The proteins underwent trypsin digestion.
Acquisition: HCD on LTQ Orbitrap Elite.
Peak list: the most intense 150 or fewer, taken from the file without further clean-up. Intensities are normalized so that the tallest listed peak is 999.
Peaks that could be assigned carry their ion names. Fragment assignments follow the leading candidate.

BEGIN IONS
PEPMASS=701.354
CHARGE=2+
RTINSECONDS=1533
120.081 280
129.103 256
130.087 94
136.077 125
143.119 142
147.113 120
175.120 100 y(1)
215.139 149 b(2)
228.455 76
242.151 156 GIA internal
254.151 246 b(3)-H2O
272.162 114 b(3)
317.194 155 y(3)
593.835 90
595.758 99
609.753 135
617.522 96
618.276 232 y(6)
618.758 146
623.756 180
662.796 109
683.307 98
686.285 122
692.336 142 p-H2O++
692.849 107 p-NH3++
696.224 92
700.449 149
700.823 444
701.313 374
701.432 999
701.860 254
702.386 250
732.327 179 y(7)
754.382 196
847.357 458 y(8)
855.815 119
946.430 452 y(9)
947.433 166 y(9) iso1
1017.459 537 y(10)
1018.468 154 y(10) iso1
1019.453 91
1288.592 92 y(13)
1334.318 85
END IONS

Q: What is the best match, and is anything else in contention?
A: LTGIAVDNDADAAR
Assignment confidence: almost certain, 99%

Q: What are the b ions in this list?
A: b2 and b3.

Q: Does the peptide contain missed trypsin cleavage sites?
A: Zero missed sites.

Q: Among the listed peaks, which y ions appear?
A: y1, y3, y6, y7, y8, y9, y10 and y13.